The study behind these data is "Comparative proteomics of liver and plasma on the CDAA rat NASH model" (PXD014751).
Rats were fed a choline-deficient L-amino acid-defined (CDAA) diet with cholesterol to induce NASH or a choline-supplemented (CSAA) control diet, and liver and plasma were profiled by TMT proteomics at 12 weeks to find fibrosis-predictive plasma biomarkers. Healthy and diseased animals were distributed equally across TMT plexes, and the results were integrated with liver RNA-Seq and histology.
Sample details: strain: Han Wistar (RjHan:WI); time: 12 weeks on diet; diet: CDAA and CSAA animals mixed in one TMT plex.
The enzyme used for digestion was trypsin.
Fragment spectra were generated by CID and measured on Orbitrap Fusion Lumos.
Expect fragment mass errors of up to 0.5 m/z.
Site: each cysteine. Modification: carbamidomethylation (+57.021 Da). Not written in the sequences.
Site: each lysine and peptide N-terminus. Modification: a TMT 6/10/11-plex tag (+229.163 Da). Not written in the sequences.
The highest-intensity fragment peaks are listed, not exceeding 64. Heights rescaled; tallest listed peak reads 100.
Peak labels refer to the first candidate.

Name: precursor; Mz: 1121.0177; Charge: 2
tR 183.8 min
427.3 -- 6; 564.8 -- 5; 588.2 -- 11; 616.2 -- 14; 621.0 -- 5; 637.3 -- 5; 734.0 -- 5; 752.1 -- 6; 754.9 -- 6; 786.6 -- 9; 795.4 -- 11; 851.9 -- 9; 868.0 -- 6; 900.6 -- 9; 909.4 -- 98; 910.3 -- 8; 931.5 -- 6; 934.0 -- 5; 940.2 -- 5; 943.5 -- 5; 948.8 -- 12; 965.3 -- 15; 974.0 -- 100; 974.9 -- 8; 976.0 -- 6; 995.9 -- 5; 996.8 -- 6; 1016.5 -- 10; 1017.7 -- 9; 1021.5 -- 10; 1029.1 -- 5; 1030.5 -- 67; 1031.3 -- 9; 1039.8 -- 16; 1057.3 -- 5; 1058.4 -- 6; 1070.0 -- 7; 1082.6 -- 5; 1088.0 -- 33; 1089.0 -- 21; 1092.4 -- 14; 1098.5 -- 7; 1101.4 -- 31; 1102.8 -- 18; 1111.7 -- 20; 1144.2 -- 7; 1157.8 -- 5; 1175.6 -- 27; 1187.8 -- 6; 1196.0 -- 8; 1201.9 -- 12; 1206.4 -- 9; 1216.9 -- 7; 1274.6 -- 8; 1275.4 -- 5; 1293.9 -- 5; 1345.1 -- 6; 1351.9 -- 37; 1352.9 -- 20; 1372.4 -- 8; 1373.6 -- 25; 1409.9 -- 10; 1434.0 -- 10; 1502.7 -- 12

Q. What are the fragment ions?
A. 588.2 a3 or b8^2; 616.2 b3; 795.4 b12^2; 851.9 b13^2; 909.4 b14^2; 974.0 b15^2; 1030.5 b16^2; 1175.6 b8; 1274.6 b9; 1373.6 b10; 1502.7 b11

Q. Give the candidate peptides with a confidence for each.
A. RDDNNESDVVESLDEIY
Estimated probability: 0.99

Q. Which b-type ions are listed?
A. b3, b8, b9, b10, b11, b12, b13, b14, b15 and b16.

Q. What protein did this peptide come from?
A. Lon protease homolog, mitochondrial (Lonp1, Q924S5), residues 158 to 174.

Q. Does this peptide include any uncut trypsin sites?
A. Missed cleavages: 1; C-terminal to R1.